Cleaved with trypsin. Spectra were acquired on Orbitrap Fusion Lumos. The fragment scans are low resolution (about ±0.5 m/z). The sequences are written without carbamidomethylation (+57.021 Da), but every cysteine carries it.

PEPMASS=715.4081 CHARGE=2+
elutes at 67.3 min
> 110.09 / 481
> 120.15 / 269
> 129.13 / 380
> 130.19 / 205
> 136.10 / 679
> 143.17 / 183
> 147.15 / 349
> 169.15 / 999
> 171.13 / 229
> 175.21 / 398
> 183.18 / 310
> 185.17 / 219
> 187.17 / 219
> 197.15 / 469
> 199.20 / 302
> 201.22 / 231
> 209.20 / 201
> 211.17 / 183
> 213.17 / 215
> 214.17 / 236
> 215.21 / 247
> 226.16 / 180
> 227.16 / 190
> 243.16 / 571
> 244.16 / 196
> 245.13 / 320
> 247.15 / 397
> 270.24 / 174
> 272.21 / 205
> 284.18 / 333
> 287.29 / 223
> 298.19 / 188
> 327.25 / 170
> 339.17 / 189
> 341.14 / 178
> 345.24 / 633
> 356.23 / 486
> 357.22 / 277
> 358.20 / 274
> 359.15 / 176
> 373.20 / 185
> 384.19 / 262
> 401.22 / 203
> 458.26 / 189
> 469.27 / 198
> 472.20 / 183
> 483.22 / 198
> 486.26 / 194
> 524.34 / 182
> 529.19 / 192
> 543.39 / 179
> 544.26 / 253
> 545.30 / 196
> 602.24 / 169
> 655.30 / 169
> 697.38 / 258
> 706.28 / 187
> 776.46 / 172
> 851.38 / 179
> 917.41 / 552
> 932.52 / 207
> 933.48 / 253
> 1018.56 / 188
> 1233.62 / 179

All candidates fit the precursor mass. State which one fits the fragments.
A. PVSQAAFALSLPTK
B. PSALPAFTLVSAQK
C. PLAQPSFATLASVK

A
Ion types: b and y; matched: 9 for A, 3 for B and 3 for C.

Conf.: 0.98
Peak labels: 147.15 [y1], 345.24 [y3], 458.26 [y4], 1018.56 [y10], 1233.62 [y12], 197.15 [b2], 284.18 [b3], 483.22 [b5], 129.13 [y1-H2O], 327.25 [y3-H2O], 169.15 [a2], 384.19 [a4], 706.28 [parent-H2O++], 120.15 [Imm-F]